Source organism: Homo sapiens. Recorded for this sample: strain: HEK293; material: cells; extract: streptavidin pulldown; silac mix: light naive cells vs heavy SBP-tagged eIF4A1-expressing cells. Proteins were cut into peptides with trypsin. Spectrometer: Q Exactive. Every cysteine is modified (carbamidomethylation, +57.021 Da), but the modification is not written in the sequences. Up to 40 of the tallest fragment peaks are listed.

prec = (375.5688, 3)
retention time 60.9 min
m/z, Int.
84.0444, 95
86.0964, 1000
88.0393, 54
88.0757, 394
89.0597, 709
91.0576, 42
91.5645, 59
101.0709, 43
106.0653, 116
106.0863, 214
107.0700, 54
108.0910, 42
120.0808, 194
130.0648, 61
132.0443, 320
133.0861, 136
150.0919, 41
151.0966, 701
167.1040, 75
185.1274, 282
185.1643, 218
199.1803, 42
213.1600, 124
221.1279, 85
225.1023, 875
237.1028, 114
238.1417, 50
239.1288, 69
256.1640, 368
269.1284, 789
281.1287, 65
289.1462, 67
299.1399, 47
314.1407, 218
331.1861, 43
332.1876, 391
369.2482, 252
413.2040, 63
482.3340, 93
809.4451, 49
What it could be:
* VLITTDLLAR(+10): near certain
Chemical formula: C44[13C]6H91N9[15N]4O15
Explained intensity: 28%
Backbone bonds with an ion: 5 of 9
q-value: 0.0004
Order not shown by the fragments: V1-L2, I3-D6
Annotated peaks:
| m/z | ion |
|---|---|
| 86.0964 | L/I immonium |
| 88.0393 | D immonium |
| 185.1274 | y1 |
| 185.1643 | a2 |
| 213.1600 | b2 |
| 256.1640 | y2 |
| 369.2482 | y3 |
| 482.3340 | y4 |